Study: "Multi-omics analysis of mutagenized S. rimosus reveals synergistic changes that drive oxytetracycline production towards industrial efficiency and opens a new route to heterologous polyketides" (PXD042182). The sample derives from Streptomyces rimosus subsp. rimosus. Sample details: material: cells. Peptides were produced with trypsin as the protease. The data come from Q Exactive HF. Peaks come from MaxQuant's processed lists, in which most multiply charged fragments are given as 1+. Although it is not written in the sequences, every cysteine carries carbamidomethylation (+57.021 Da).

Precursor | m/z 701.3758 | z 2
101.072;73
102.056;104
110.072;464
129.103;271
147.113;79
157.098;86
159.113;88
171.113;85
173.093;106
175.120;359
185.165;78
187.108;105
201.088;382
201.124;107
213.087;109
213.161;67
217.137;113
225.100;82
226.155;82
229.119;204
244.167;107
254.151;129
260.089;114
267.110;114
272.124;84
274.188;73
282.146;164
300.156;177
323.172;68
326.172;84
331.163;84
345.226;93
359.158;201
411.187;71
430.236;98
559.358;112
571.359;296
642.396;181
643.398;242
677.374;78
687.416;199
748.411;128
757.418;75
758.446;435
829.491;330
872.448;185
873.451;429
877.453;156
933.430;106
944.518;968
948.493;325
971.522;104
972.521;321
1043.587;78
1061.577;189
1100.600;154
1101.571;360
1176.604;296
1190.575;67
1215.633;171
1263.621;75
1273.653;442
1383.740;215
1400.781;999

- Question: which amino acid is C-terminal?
  Arginine (R)

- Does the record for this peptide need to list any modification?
  Nope.

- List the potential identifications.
  KPDIAEANVAAFR
Probability correct: 99%
Alternatives: none found

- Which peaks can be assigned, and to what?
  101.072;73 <n/a>
102.056;104 <imm E>
110.072;464 <n/a>
129.103;271 <n/a>
147.113;79 <n/a>
157.098;86 <n/a>
159.113;88 <n/a>
171.113;85 <n/a>
173.093;106 <n/a>
175.120;359 <y1>
185.165;78 <n/a>
187.108;105 <n/a>
201.088;382 <n/a>
201.124;107 <n/a>
213.087;109 <n/a>
213.161;67 <n/a>
217.137;113 <n/a>
225.100;82 <n/a>
226.155;82 <b2>
229.119;204 <n/a>
244.167;107 <n/a>
254.151;129 <n/a>
260.089;114 <n/a>
267.110;114 <n/a>
272.124;84 <n/a>
274.188;73 <n/a>
282.146;164 <n/a>
300.156;177 <n/a>
323.172;68 <b3-H2O>
326.172;84 <n/a>
331.163;84 <n/a>
345.226;93 <n/a>
359.158;201 <n/a>
411.187;71 <n/a>
430.236;98 <n/a>
559.358;112 <n/a>
571.359;296 <n/a>
642.396;181 <n/a>
643.398;242 <n/a>
677.374;78 <y6>
687.416;199 <n/a>
748.411;128 <y7>
757.418;75 <n/a>
758.446;435 <n/a>
829.491;330 <n/a>
872.448;185 <n/a>
873.451;429 <n/a>
877.453;156 <y8>
933.430;106 <n/a>
944.518;968 <n/a>
948.493;325 <y9>
971.522;104 <n/a>
972.521;321 <n/a>
1043.587;78 <n/a>
1061.577;189 <y10>
1100.600;154 <n/a>
1101.571;360 <n/a>
1176.604;296 <y11>
1190.575;67 <n/a>
1215.633;171 <n/a>
1263.621;75 <n/a>
1273.653;442 <y12>
1383.740;215 <n/a>
1400.781;999 <n/a>

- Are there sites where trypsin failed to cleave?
  Zero.

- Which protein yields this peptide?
  2-oxoglutarate oxidoreductase subunit KorA (korA2, A0ABY3Z3J2), residues 227 to 239.

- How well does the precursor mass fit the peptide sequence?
  Referenced to the computed m/z of 701.3779, the error is -3.0 ppm.